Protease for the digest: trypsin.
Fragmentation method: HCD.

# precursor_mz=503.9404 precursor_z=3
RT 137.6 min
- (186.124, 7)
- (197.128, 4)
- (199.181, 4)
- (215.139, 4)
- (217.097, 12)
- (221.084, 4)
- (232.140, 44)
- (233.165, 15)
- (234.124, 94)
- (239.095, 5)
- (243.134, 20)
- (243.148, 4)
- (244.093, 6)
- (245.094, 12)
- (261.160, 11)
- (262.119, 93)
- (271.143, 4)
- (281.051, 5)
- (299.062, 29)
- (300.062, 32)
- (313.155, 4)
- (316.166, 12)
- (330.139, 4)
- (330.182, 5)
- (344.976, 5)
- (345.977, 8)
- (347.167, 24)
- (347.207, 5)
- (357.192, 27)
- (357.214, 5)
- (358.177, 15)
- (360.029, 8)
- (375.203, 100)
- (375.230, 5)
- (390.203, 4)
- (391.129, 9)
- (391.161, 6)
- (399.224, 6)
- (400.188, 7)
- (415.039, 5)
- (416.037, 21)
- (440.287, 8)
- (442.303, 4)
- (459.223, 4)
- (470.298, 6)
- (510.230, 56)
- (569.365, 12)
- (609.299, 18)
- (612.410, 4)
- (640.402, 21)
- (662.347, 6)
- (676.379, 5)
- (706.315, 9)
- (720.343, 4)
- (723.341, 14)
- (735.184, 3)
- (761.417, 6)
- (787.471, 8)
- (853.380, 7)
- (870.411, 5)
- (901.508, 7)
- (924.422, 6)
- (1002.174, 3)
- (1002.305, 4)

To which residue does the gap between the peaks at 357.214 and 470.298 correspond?
Taking the difference yields 113.084, in agreement with leucine or isoleucine (L/I), residue mass 113.084.

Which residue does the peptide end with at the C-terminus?
R = arginine.

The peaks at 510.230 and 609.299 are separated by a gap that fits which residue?
Gap: 99.069 | Match: valine (V) | Residue mass: 99.068

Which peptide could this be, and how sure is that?
KLDLVAFNVYDGR
Reliability: 0.99
Lower-ranked matches: none in contention

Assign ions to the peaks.
232.14 = y2, 330.14 = y3-NH3, 347.17 = y3, 357.21 = b3, 399.22 = internal DLVA, 442.30 = a4, 470.30 = b4, 510.23 = y4, 569.37 = b5, 609.30 = y5, 612.41 = a6, 640.40 = b6, 706.32 = y6-NH3, 723.34 = y6, 787.47 = b7, 853.38 = y7-NH3, 870.41 = y7, 901.51 = b8, 924.42 = y8-NH3

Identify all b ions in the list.
b3, b4, b5, b6, b7 and b8.

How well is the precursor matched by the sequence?
The calculated m/z is 503.9402, so the error is +0.4 ppm.

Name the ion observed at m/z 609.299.
The m/z 609.299 peak is y5, meaning the last 5 residues (VYDGR), charge 1+.

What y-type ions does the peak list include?
y2, y3, y4, y5, y6 and y7.